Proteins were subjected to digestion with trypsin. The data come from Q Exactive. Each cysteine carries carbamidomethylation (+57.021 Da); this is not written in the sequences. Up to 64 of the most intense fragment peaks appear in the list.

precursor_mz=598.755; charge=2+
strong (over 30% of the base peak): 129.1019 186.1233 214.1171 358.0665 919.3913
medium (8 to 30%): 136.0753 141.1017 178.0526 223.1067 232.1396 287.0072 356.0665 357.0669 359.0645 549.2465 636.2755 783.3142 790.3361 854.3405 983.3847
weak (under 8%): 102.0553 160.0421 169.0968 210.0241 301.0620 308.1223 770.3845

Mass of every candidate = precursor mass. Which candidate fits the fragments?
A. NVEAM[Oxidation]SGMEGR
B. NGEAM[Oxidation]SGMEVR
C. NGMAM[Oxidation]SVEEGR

A

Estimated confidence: 0.99
Fragment matches: 102.0553 imm(E); 186.1233 a2; 214.1171 b2; 232.1396 y2; 549.2465 y5; 636.2755 y6; 783.3142 y7; 854.3405 y8; 919.3913 y9-CH4SO; 983.3847 y9